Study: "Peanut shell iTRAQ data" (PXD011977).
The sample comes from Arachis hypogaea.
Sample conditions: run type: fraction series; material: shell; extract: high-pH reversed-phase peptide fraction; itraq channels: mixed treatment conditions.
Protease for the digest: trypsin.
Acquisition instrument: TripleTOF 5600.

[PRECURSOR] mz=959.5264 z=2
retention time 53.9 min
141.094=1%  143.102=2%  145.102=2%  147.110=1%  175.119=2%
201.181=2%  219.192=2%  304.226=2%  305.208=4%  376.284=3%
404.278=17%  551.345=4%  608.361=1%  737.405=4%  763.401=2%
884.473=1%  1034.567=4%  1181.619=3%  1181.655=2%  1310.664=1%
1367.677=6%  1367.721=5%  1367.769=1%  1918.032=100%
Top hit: [iTRAQ8plex]-VFGEFGTITSAVVMR
Confidence: secure
Precursor error: +2.4 ppm
Explained intensity: 88%
From protein: Polyadenylate-binding protein (Ahy_B10g103251, A0A444X3D0)
Taxon: Arachis hypogaea
Precursor neutral mass: 1917.038 Da
Residues the ladder does not order: G6-I8, T9-M14
Ion assignments: {"y1": 175.119, "y7": 763.401, "y10": 1034.567, "y11": 1181.619, "y12": 1310.664, "y13": 1367.677, "b1": 404.278, "b2": 551.345, "b3": 608.361, "b4": 737.405, "b5": 884.473, "a1": 376.284, "prec": 1918.032, "whole tag": 305.208}